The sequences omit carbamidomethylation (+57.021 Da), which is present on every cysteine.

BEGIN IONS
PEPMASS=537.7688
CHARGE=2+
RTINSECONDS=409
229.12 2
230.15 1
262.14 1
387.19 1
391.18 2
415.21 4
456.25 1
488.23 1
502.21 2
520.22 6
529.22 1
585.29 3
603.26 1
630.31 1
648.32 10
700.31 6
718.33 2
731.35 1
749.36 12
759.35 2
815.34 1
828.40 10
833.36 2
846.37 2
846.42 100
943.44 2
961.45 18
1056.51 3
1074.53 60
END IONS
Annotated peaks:
ion	m/z
y2	262.14
y3	391.18
y4	520.22
y5	648.32
y6	749.36
y7	846.42
y8	961.45
b2	229.12
y4-H2O	502.21
y5-H2O	630.31
y6-H2O	731.35
y7-H2O	828.40
y7-NH3^2+	415.21
y8-H2O	943.44
precursor	1074.53
internal TK	230.15
internal KEE	387.19
internal PTKE	456.25
internal TKEE	488.23
internal PTKEE	585.29
internal PTKEED	700.31
Hits:
1. LDPTKEEDK	99%
Modified residues: none
Elemental formula: C45H75N11O19
Theoretical neutral mass: 1073.5241 Da
Precursor error: -1.0 ppm
Bond coverage: 7 of 8
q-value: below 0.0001
Protein: Elongation factor 1-gamma 2 (TEF4, P36008)
Organism: Saccharomyces cerevisiae
Precursor neutral mass: 1073.523 Da
Order not fixed by the main ion series: D8-K9

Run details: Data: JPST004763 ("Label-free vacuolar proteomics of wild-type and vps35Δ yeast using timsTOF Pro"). Organism(s): Saccharomyces cerevisiae. Recorded for this sample: strain: BY4741; material: isolated vacuoles; genotype: vps35 deletion; time: stationary phase. The proteins underwent trypsin digestion. Mass spectrometer used: timsTOF Pro.